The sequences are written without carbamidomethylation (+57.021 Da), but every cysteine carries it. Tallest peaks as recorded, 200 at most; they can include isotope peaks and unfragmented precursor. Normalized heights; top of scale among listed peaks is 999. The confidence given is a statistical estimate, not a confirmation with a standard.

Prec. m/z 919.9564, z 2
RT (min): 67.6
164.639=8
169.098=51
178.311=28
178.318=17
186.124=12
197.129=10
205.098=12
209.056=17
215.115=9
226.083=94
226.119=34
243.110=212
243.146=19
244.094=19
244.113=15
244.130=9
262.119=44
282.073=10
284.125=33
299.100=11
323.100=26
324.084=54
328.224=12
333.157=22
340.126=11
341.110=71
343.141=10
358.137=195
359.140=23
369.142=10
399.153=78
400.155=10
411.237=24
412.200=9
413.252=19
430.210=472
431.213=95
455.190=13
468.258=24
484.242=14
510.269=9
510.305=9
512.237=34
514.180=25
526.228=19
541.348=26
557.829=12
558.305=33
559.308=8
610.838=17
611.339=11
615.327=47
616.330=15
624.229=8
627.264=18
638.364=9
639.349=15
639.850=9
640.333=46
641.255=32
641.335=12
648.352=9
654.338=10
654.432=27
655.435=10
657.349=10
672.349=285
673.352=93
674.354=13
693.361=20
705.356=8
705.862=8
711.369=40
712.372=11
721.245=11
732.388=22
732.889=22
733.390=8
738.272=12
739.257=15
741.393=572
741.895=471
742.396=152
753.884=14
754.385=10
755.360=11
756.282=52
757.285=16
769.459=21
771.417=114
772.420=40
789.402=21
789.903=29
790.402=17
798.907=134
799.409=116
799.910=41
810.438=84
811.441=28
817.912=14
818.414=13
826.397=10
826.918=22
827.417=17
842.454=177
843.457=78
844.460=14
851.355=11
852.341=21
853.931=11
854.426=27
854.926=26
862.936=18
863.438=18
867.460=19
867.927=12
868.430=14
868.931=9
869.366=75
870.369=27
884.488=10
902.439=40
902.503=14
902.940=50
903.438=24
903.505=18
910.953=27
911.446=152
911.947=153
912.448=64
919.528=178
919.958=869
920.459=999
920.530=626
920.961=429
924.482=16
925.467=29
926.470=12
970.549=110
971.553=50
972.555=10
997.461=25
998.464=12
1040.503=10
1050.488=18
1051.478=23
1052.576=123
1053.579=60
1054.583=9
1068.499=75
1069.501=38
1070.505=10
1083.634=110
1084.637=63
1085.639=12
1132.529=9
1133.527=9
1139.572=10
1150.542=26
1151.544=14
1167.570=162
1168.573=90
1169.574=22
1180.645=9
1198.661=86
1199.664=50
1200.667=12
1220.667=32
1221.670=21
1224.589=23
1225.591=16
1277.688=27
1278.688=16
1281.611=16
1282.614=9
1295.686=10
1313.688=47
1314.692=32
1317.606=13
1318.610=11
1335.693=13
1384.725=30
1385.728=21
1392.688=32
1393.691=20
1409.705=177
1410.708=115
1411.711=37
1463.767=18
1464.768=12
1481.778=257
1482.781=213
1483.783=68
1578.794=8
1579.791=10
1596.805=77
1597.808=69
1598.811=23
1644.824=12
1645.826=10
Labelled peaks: 205.098 y1, 262.119 y2, 333.157 y3, 430.210 y4, 558.305 y5, 615.327 y6, 672.349 y7, 771.417 y8, 842.454 y9, 970.549 y10, 1083.634 y11, 1198.661 y12, 1313.688 y13, 657.349 y13++, 1384.725 y14, 1481.778 y15, 741.393 y15++, 1596.805 y16, 798.907 y16++, 862.936 y17++, 243.110 b2, 358.137 b3, 455.190 b4, 526.228 b5, 641.255 b6, 756.282 b7, 869.366 b8, 997.461 b9, 1068.499 b10, 1167.570 b11, 1224.589 b12, 1281.611 b13, 1409.705 b14, 705.356 b14++, 753.884 b15++, 789.402 b16++, 817.912 b17++, 412.200 y4-H2O, 1180.645 y12-H2O, 1295.686 y13-H2O, 1463.767 y15-H2O, 732.388 y15-H2O++, 1578.794 y16-H2O, 1579.791 y16-NH3, 789.903 y16-H2O++, 853.931 y17-H2O++, 854.426 y17-NH3++, 226.083 b2-NH3, 340.126 b3-H2O, 341.110 b3-NH3, 624.229 b6-NH3, 738.272 b7-H2O, 739.257 b7-NH3, 851.355 b8-H2O, 852.341 b8-NH3, 1050.488 b10-H2O, 1051.478 b10-NH3, 1150.542 b11-NH3, 1392.688 b14-NH3, 215.115 a2, 1040.503 a10, 1139.572 a11, 910.953 parent-H2O++, 911.446 parent-NH3++, 919.958 parent++, 169.098 internal PA, 186.124 internal GK, 226.119 internal PAG, 243.146 internal GGK, 244.094 internal QD, 284.125 internal DPA, 399.153 internal DPAD, 512.237 internal PADDL, 640.333 internal PADDLK, 244.113 b2 iso1, 359.140 b3 iso1, 400.155 internal DPAD iso1, 431.213 y4 iso1, 559.308 y5 iso1, 616.330 y6 iso1, 641.335 internal PADDLK iso1, 673.352 y7 iso1, 674.354 y7 iso2, 705.862 b14++ iso1, 732.889 y15-H2O++ iso1, 733.390 y15-H2O++ iso2, 741.895 y15++ iso1, 742.396 y15++ iso2, 754.385 b15++ iso1, 757.285 b7 iso1, 772.420 y8 iso1, 790.402 y16-H2O++ iso1, 799.409 y16++ iso1, 799.910 y16++ iso2, 818.414 b17++ iso1, 843.457 y9 iso1, 844.460 y9 iso2, 854.926 y17-NH3++ iso1, 863.438 y17++ iso1, 870.369 b8 iso1, 911.947 parent-NH3++ iso1, 912.448 parent-NH3++ iso2, 920.459 parent++ iso1, 920.961 parent++ iso2, 971.553 y10 iso1, 972.555 y10 iso2, 998.464 b9 iso1, 1069.501 b10 iso1, 1070.505 b10 iso2, 1084.637 y11 iso1, 1085.639 y11 iso2, 1151.544 b11-NH3 iso1, 1168.573 b11 iso1, 1169.574 b11 iso2, 1199.664 y12 iso1, 1200.667 y12 iso2, 1225.591 b12 iso1, 1282.614 b13 iso1, 1314.692 y13 iso1, 1385.728 y14 iso1, 1393.691 b14-NH3 iso1, 1410.708 b14 iso1, 1411.711 b14 iso2, 1464.768 y15-H2O iso1, 1482.781 y15 iso1, 1483.783 y15 iso2, 1597.808 y16 iso1, 1598.811 y16 iso2
Match: NQDPADDLKAVGGKPAGW
Confidence in the match: almost certain
Next best: none
Calculated mass: 1837.8959 Da | Error: +1.3 ppm | Backbone bonds with an ion: 17 of 17 | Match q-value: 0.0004 | Neutral mass: 1837.898 Da | Residues whose order the peaks leave open: none

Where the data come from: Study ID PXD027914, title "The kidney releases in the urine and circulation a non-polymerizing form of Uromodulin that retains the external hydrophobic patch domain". Sample from Homo sapiens. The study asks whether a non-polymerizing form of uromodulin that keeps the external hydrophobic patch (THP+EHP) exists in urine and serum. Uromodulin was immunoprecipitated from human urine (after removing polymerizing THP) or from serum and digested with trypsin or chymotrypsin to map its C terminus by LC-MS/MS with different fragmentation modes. The sample: method: Orbitrap Fusion Lumos, chymotrypsin digest, EThcD. Enzyme used for proteolysis: chymotrypsin. Ion dissociation was performed by HCD.